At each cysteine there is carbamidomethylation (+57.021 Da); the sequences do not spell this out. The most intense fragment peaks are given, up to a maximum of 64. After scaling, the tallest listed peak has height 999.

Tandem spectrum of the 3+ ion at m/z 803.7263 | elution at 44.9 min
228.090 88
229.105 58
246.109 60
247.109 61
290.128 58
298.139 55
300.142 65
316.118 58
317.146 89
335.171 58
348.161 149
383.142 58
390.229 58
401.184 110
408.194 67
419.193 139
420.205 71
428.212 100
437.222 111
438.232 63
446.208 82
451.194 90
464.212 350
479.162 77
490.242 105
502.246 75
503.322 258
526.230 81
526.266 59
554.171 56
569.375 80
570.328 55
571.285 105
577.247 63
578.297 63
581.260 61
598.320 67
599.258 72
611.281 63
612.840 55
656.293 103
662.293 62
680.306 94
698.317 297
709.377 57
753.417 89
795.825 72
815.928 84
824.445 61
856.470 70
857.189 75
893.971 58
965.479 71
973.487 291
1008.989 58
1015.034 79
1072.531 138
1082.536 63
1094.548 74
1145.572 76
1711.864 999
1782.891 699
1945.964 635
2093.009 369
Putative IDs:
1. TGSAFYAPAESAIAM[Oxidation]ATSYLKDK (high)
Modified residues: oxidation on M15
Molecular formula: C107H165N25O36S
Precursor error: +0.0 ppm
Bonds covered: 8 of 22
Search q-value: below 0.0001
From protein: Malate dehydrogenase (mdh, B8GVT2)
Protein's organism: Caulobacter vibrioides
Assigned peaks:
246.109 b3
298.139 internal-PAE
317.146 b4
446.208 b5-H2O
464.212 b5
503.322 y4
680.306 b7-H2O
698.317 b7
753.417 y6
973.487 y18++
1072.531 y9
1082.536 y20++
1145.572 y22-H2O++
1711.864 y16
1782.891 y17
1945.964 y18
2093.009 y19

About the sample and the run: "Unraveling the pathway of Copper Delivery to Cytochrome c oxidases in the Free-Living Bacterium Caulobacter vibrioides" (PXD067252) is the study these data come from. Sampled organism(s): Caulobacter vibrioides NA1000. Sample details: strain: NA1000; material: whole cells. Peptides were produced with trypsin as the protease. Data acquired on timsTOF Pro.